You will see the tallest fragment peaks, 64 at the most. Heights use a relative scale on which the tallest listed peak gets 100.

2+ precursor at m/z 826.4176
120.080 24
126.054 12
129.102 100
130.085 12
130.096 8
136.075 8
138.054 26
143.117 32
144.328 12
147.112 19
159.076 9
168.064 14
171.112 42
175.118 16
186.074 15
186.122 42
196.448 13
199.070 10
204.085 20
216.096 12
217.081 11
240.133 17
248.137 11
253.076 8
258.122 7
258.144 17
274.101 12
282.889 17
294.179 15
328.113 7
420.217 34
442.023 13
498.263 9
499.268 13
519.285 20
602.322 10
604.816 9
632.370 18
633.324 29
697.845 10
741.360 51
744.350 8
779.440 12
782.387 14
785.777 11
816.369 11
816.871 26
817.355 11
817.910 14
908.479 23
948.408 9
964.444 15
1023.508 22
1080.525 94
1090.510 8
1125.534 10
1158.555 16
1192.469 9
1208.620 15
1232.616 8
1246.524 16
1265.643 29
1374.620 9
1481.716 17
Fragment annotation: 175.118 y_1 | 420.217 y_4 | 519.285 y_5 | 632.370 y_6 | 779.440 y_7 | 908.479 y_8 | 1023.508 y_9 | 1080.525 y_10 | 1208.620 y_11 | 604.816 y_11^2 | 1265.643 y_12 | 633.324 y_12^2 | 697.845 y_13^2 | 1481.716 y_14 | 741.360 y_14^2 | 171.112 b_2 | 258.144 b_3 | 744.350 b_8 | 1232.616 b_12 | 782.387 y_15-17^2 | 240.133 b_3-18 | 143.117 a_2 | 159.076 int GT | 186.122 int GK | 199.070 int SE-18 | 217.081 int SE | 274.101 int SEG | 120.080 immonium F
Peptide call: AVSEGKGDEFLVGTSR (confidence 0.99)
Precursor mass error: -0.4 ppm
Bond coverage: 12 of 15
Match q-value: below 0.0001
Protein: Echinoderm microtubule-associated protein-like 4 (LOC115597163, A0A671XXX1)
Location: 579-594
Taxon: Sparus aurata
Measured neutral mass: 1650.821 Da

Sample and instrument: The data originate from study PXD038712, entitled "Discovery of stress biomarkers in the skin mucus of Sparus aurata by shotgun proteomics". The sample was prepared from Sparus aurata. The sample: material: skin mucus; treatment: hypoxia. Proteins were digested with trypsin. The instrument was Q Exactive.